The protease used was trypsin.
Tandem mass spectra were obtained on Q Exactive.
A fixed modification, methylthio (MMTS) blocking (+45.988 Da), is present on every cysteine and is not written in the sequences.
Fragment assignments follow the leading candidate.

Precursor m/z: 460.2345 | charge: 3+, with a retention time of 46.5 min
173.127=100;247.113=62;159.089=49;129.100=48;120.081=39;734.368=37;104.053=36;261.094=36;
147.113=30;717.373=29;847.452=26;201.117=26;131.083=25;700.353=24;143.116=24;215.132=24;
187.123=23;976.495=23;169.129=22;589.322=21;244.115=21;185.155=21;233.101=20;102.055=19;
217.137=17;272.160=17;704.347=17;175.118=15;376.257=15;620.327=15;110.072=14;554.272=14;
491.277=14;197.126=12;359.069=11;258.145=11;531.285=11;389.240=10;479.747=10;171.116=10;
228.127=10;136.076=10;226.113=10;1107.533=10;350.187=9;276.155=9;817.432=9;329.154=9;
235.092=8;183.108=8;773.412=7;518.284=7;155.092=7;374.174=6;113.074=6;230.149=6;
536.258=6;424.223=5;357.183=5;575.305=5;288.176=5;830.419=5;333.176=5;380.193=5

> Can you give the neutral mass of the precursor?
Result 1377.682 Da; calc: (m/z − 1.00728) × 3.

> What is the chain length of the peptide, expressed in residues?
Its length is 12 residues.

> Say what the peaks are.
{"Imm-E": 102.055, "Imm-M": 104.053, "a2": 131.083, "y1": 147.113, "y2-H2O": 230.149, "b3": 272.160, "int(LME)": 374.174, "y3": 376.257, "y8-H2O 2+": 479.747, "y4": 491.277, "y9 2+": 554.272, "y5": 620.327, "y6": 734.368, "y7-NH3": 830.419, "y7": 847.452, "y8": 976.495, "y9": 1107.533}

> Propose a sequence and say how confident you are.
TGLMEINEDKTK (99%)

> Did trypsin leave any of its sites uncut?
n = 1; after K10.